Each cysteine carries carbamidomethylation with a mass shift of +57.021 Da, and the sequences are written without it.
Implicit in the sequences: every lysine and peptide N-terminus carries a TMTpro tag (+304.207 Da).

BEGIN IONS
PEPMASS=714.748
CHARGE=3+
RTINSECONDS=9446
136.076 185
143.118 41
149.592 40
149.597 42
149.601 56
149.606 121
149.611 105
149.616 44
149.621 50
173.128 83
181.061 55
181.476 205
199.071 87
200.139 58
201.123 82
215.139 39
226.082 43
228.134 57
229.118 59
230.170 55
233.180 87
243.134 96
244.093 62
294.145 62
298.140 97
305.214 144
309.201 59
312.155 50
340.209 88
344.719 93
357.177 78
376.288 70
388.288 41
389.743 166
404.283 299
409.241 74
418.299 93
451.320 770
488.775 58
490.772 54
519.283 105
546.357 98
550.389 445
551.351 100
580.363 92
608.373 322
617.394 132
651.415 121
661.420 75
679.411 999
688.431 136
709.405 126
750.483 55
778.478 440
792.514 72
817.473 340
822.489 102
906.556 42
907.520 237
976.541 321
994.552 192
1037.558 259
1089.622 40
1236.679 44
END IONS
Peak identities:
- 451.32: y1
- 550.39: y2
- 792.51: y4
- 906.56: y5
- 404.28: b1
- 551.35: b2
- 608.37: b3
- 679.41: b4
- 778.48: b5
- 907.52: b6
- 994.55: b7
- 1236.68: b9
- 661.42: y3-H2O
- 976.54: b7-H2O
- 1089.62: b8-H2O
- 376.29: a1
- 651.42: a4
- 750.48: a5
- 173.13: internal-SL-CO
- 200.14: internal-NL-CO
- 201.12: internal-SL
- 215.14: internal-LE-CO
- 226.08: internal-EN-H2O
- 228.13: internal-NL
- 229.12: internal-VE
- 243.13: internal-LE
- 244.09: internal-EN
- 357.18: internal-LEN
- 305.21: tag ion
Candidates, best first:
  VFGAVESLENLEVK	near certain
Modifications: only the fixed ones
Elemental formula: C85[13C]14H162N18[15N]4O29
Calculated mass: 2141.2229 Da
Explained intensity: 61%
Bond coverage: 11 of 13
From protein: Nuclear pore membrane glycoprotein 210 (Nup210, Q9QY81)
Protein's organism: Mus musculus
Observed mass: 2141.222 Da
Residues the ladder does not order: L8-E9, L11-E12

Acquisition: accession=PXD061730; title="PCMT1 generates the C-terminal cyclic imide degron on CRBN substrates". The study's record names Homo sapiens and Mus musculus. Experimental condition: run type: fraction series; material: hippocampus; tmt channels: wild type and Crbn knockout mice (4 each); fraction: 10. Cleavage enzyme: trypsin. Instrument and fragmentation method: Orbitrap Eclipse, HCD.